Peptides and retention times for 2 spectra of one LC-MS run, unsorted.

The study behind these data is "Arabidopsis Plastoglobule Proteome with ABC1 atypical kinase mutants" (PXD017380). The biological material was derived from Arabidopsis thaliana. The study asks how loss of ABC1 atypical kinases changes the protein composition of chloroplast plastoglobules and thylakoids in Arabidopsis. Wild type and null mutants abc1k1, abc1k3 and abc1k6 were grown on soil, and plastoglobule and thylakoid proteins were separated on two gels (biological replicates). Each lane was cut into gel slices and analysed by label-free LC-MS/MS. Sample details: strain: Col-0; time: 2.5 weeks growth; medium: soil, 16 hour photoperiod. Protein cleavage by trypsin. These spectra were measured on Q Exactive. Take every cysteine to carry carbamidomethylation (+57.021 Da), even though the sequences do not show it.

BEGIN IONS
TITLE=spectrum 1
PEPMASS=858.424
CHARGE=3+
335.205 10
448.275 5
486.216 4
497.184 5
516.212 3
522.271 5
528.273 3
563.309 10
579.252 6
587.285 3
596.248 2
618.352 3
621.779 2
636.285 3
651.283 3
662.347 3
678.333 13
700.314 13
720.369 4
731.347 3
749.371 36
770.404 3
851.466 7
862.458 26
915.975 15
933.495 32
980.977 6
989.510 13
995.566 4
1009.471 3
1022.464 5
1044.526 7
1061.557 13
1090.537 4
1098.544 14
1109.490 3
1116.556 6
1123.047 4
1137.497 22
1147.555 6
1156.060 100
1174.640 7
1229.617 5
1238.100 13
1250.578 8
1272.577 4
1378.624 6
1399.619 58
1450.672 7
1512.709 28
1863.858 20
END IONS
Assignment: VYDW[Dioxidation]FEERLEIQAIADDITSK
Reliability: 90%
Close rivals: none
Annotated peaks:
448.275 → y4
563.309 → y5
678.333 → y6
749.371 → y7
862.458 → y8
933.495 → y9
1061.557 → y10
1174.640 → y11
851.466 → y15²⁺
915.975 → y16²⁺
989.510 → y17²⁺
1098.544 → y18²⁺
1156.060 → y19²⁺
579.252 → b8²⁺
1399.619 → b10
700.314 → b10²⁺
1512.709 → b11
1044.526 → y10-NH3
522.271 → y10-H2O²⁺
1147.555 → y19-NH3²⁺
Recorded at 45.8 min

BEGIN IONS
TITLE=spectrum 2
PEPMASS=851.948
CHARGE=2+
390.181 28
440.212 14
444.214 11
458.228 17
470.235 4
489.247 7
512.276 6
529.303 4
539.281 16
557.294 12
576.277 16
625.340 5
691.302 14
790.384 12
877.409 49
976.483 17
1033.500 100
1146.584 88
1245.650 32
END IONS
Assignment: LNTEVLGVSVDSVFSH
Reliability: 90%
Close rivals: none
Annotated peaks:
390.181 → y3
489.247 → y4
576.277 → y5
691.302 → y6
790.384 → y7
877.409 → y8
976.483 → y9
1033.500 → y10
1146.584 → y11
1245.650 → y12
458.228 → b4
557.294 → b5
440.212 → b4-H2O
539.281 → b5-H2O
529.303 → a5
444.214 → int(NTEV)
Recorded at 43.3 min